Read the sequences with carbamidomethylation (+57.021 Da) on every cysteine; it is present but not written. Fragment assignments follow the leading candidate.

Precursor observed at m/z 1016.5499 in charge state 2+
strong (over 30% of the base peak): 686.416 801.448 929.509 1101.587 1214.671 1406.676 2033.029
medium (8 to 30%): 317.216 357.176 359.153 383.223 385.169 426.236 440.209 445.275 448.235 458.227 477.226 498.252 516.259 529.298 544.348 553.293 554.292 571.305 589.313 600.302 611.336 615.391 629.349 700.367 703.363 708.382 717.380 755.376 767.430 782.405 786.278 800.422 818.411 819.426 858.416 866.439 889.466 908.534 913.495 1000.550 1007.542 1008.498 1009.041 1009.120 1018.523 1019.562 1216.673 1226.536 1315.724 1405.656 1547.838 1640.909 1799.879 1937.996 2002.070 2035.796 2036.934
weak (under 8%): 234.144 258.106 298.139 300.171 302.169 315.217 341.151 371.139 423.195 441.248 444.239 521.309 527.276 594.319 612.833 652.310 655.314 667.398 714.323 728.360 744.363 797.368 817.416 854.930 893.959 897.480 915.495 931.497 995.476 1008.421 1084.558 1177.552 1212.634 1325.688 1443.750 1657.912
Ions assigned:
258.106 b(3)-H2O
317.216 y(3)
357.176 b(4)-H2O
445.275 y(4)
458.227 b(5)-H2O
544.348 y(5)
571.305 b(6)-H2O
589.313 b(6)
615.391 y(6)
686.416 y(7)
717.380 b(7)
800.422 b(8)-H2O
801.448 y(8)
818.411 b(8)
913.495 b(9)-H2O
929.509 y(9)
931.497 b(9)
1000.550 y(10)
1007.542 precursor-H2O(2+)
1084.558 y(11)-NH3
1101.587 y(11)
1214.671 y(12)
1315.724 y(13)
1640.909 y(16)-NH3
1657.912 y(16)
Peptide matches:
  TSSVTLQTITAQN[+0.9840]AAVQAVK, probability 98%
Modifications: deamidation on N13
Formula: C86H150N24O32
Error: +0.2 ppm
Share of listed intensity explained: 39%
Protein: MICOS complex subunit Mic60 (Immt, Q8CAQ8)
Location: 230-249
Protein's organism: Mus musculus

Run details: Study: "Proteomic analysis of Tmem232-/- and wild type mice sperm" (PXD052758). Taxon: Mus musculus. Recorded for this sample: material: sperm from caudal epididymis; time: 8 weeks old; multiplexed genotypes: Tmem232 knockout and wild type. Digested with trypsin. Source instrument: timsTOF Pro. Note that fragments of known charge are reported as if singly charged.